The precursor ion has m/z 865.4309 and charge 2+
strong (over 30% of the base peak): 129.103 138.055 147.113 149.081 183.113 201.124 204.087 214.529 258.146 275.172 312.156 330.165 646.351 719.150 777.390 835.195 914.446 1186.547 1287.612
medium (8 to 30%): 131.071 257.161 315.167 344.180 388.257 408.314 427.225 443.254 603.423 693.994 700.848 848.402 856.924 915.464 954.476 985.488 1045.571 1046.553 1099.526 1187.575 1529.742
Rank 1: VTELTSNAHMNGSIQK [confident, 99%]
Formula: C71H120N22O26S
Matched intensity: 64%
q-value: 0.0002
Protein match: PRE-binding protein (PF3D7_1011800, Q8IJS7)
Position in protein: 49-64
Organism: Plasmodium falciparum
Precursor neutral mass: 1728.847 Da
Peak identities: y1-H2O at 129.103 | y1 at 147.113 | b2-H2O at 183.113 | b2 at 201.124 | y2-H2O at 257.161 | y2-NH3 at 258.146 | y2 at 275.172 | b3-H2O at 312.156 | b3 at 330.165 | int TEL at 344.180 | y3 at 388.257 | b4 at 443.254 | y6 at 646.351 | y13++ at 700.848 | y7 at 777.390 | precursor-NH3++ at 856.924 | y8 at 914.446 | y9 at 985.488 | y10 at 1099.526 | y11 at 1186.547 | y12 at 1287.612 | y14 at 1529.742

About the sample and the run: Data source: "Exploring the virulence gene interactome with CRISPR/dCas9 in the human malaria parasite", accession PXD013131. The sample analysed here came from Plasmodium falciparum 3D7. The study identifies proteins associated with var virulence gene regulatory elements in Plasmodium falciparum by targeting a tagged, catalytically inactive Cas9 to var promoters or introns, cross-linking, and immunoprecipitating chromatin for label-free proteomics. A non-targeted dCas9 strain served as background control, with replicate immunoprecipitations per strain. Conditions of this sample: strain: 3D7. Digestion of the proteins employed trypsin. Fragmentation by HCD; spectra measured on Q Exactive HF-X.